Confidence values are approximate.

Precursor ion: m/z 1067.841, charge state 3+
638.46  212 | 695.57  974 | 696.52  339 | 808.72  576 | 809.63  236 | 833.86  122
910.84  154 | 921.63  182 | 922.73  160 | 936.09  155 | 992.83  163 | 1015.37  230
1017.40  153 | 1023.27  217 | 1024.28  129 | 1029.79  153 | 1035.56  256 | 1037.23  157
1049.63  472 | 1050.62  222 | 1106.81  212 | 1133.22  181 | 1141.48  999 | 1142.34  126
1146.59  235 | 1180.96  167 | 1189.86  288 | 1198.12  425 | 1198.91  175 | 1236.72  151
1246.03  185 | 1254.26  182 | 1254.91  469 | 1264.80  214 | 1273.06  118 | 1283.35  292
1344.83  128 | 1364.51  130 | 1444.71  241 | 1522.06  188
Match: NTVLSGSTFQGANLENADFENALIGYNDAR
Chance of being right: 60%
Neutral mass: 3200.501 Da
Fragment annotation:
638.46  212 (y5+) | 695.57  974 (y6+) | 696.52  339 (y6+ iso1) | 808.72  576 (y7+) | 809.63  236 (y7+ iso1) | 833.86  122 (n/a)
910.84  154 (b18++) | 921.63  182 (y8+) | 922.73  160 (n/a) | 936.09  155 (n/a) | 992.83  163 (y9+) | 1015.37  230 (n/a)
1017.40  153 (n/a) | 1023.27  217 (n/a) | 1024.28  129 (n/a) | 1029.79  153 (n/a) | 1035.56  256 (b10+) | 1037.23  157 (n/a)
1049.63  472 (n/a) | 1050.62  222 (n/a) | 1106.81  212 (y10+) | 1133.22  181 (n/a) | 1141.48  999 (b22++) | 1142.34  126 (n/a)
1146.59  235 (n/a) | 1180.96  167 (n/a) | 1189.86  288 (n/a) | 1198.12  425 (n/a) | 1198.91  175 (n/a) | 1236.72  151 (n/a)
1246.03  185 (n/a) | 1254.26  182 (b24++) | 1254.91  469 (n/a) | 1264.80  214 (n/a) | 1273.06  118 (n/a) | 1283.35  292 (n/a)
1344.83  128 (n/a) | 1364.51  130 (b26++) | 1444.71  241 (n/a) | 1522.06  188 (n/a)

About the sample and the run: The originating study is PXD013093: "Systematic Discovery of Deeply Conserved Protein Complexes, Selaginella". Organism(s): Selaginella moellendorffii. Experimental condition: run type: fraction series; material: green tissue; extract: native protein extract, size exclusion chromatography; fraction: SEC fraction 40. Protease used: trypsin. Source instrument: Orbitrap Fusion Lumos. Low-resolution MS/MS; allow 0.5 m/z on fragment masses.